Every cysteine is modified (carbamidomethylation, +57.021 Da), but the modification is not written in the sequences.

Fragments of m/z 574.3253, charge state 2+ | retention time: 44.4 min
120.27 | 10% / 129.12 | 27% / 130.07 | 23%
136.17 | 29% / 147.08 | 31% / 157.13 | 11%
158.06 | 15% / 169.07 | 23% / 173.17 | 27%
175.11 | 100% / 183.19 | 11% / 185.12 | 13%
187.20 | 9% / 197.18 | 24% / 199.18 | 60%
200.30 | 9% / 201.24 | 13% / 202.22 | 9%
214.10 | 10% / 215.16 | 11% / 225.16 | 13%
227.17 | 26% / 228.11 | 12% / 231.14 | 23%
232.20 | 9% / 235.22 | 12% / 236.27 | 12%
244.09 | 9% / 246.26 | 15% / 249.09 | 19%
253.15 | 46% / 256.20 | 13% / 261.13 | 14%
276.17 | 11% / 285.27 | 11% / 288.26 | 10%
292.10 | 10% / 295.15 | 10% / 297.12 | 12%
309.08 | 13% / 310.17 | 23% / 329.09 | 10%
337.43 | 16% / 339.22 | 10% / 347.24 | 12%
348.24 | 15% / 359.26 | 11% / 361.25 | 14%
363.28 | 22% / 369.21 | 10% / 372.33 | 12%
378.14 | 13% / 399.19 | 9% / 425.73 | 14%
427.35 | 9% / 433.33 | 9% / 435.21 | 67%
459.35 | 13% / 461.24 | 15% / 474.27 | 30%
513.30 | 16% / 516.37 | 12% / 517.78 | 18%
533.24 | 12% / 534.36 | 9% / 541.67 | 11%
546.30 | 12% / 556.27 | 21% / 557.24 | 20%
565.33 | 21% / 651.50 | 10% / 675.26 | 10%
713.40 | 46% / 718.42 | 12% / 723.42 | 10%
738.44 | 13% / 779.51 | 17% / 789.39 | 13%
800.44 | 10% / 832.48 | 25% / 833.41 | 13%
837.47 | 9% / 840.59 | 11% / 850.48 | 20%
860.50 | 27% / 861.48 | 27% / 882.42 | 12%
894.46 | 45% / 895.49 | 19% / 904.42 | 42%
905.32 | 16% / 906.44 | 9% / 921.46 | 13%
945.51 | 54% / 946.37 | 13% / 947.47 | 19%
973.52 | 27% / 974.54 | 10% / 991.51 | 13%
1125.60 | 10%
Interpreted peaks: 120.27 Imm-F, 157.13 y1-H2O, 173.17 a2, 175.11 y1, 183.19 b2-H2O, 201.24 b2, 288.26 y2 or b3, 359.26 y3, 369.21 b4-H2O, 474.27 y9^2, 516.37 b5-H2O, 565.33 parent-H2O^2, 789.39 b8, 860.50 y8 or b9, 947.47 y9, 973.52 b10, 974.54 b10 13C
Sequence: ISSVFASPALR (very strong)
Chemical formula: C52H86N14O15 | Monoisotopic mass: 1146.6397 Da | Matched intensity: 20% | Bond coverage: 3 of 10

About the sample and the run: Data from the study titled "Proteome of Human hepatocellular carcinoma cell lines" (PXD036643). Organism of origin: Homo sapiens. Cells lysed in T-PER with sonication, FASP trypsin digestion, high-pH reversed-phase tip fractionation into six fractions; nanoLC C18 80-min gradient on Orbitrap Fusion Lumos, DDA with HCD and ion-trap MS2. Sample conditions: run type: fraction series; strain: HCCLM3; material: cultured cells; health: hepatocellular carcinoma; medium: DMEM with 10% fetal bovine serum; extract: whole-cell lysate tryptic peptides, high-pH reversed-phase fractionated; fraction: 5. Proteolytic enzyme: trypsin. Fragmentation technique: HCD. Fragment m/z values are accurate only to about 0.5.